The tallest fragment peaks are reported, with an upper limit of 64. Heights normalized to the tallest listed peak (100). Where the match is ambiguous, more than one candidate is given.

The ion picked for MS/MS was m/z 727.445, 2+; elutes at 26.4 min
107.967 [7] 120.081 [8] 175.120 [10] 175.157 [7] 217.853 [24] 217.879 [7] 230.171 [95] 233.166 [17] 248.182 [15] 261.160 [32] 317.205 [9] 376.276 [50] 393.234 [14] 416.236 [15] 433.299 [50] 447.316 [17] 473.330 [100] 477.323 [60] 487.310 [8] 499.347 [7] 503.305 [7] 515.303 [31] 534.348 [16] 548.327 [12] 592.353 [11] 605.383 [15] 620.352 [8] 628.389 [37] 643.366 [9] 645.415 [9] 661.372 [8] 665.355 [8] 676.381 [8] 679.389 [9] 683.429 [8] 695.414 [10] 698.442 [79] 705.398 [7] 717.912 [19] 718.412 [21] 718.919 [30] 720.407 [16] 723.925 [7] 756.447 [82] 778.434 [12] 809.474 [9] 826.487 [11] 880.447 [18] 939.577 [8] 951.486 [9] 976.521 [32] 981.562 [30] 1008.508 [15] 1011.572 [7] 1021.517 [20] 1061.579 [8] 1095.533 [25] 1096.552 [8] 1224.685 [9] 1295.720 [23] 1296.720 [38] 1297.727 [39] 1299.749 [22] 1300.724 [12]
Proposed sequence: (+229.16)-GEVLQPQPK(+229.16) (high)
Elemental formula: C60[13C]8H114N14[15N]2O18; Calculated mass: 1452.8706 Da; Explained intensity: 40%; Bond coverage: 6 of 8; Protein: Catechol-O-methyltransferase domain containing 1 (Comtd1, A0A8I5ZME1); Position in protein: 233-241; Organism: Rattus norvegicus; Observed mass: 1452.875 Da; Residues the ladder does not order: G1-E2, P6-Q7
Explained peaks: 230.171 -> intact tag; 376.276 -> y1; 416.236 -> b2; 473.330 -> y2; 487.310 -> a3; 515.303 -> b3; 628.389 -> b4; 698.442 -> y4; 756.447 -> b5; 809.474 -> y5-NH3; 939.577 -> y6; 981.562 -> b7; 1061.579 -> b8-NH3

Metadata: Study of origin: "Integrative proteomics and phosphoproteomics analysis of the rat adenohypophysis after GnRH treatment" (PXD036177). This one is from Rattus norvegicus. Experimental condition: material: adenohypophysis; multiplexed conditions: negative control and GnRH (gonadorelin) treated. Digestion of the proteins employed trypsin. The measurements used Q Exactive HF as the mass spectrometer and HCD for fragmentation.